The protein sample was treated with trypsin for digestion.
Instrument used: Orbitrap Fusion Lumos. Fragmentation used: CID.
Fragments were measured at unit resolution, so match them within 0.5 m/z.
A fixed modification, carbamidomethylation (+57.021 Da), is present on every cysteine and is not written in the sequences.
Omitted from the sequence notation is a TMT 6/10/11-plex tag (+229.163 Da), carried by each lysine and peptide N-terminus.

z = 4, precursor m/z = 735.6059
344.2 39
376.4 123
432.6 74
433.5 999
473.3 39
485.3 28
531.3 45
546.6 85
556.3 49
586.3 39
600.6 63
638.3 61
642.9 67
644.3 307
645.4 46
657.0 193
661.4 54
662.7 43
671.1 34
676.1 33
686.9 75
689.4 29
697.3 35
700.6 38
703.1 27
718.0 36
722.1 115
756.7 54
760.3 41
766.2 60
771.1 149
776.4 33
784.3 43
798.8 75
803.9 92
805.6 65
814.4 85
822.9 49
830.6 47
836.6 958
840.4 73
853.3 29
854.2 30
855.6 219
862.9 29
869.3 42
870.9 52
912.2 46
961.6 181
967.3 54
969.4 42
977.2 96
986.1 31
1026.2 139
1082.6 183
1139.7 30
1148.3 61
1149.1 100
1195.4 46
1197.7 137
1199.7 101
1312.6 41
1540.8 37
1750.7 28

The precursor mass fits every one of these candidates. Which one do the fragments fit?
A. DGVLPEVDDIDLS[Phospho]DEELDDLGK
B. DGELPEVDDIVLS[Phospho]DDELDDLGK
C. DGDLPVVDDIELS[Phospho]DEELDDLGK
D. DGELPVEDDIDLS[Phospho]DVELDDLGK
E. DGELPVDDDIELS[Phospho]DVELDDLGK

D
Matching b and y ions: 6 for A, 14 for B, 6 for C, 18 for D and 12 for E.

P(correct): 99%
Fragment matches: y1+ +K 376.4; y2+ +G 433.5; y3+ +L 546.6; y4+ +D 661.4; y5+ +D 776.4; y10++ 700.6; y12++ +DL 814.4; y15++ +DDI 986.1; b3+ +DGE 531.3; b4+ +L 644.3; b6+ +PV 840.4; b7+ +E 969.4; b9+ +DD 1199.7; b10+ +I 1312.6; b10++ 657.0; b12+ +DL 1540.8; b12++ 771.1; b14++ +S[Phospho]D 912.2; b15++ +V 961.6; b16++ +E 1026.2; b17++ +L 1082.6; b19++ +DD 1197.7; b16-H3PO4++ or y15-H2O++ 977.2; b4+ isotope 645.4